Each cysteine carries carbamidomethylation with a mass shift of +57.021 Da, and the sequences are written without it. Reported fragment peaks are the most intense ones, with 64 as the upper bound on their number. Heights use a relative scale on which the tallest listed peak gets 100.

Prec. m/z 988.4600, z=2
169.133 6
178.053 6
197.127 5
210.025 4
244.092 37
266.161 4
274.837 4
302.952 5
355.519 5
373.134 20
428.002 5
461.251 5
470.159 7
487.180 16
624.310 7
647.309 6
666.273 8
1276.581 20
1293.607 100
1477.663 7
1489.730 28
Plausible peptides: {"NEENPVPENSLEYWQK": "fairly confident"}
Share of listed intensity explained: 84%
Backbone bonds with an ion: 6 of 15
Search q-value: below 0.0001
Species: Caenorhabditis elegans
Measured neutral mass: 1974.905 Da
Peak annotations: internal PV-CO 169.133; internal PV 197.127; b2 244.092; b3 373.134; y3 461.251; b4 487.180; y4 624.310; y10^2+ 647.309; b6-NH3 666.273; y10-NH3 1276.581; y10 1293.607; y12 1489.730

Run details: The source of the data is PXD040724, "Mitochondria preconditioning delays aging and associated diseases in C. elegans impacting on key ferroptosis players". The sample under study is from Caenorhabditis elegans. About 4000 worms per sample lysed with a TissueLyser II, in-solution tryptic digestion, micro-SPE clean-up, LC-MS/MS on a Q Exactive. The sample: material: whole worms; extract: tryptic digest of worm lysate. The sample was digested using trypsin. What were the spectra measured on? Q Exactive.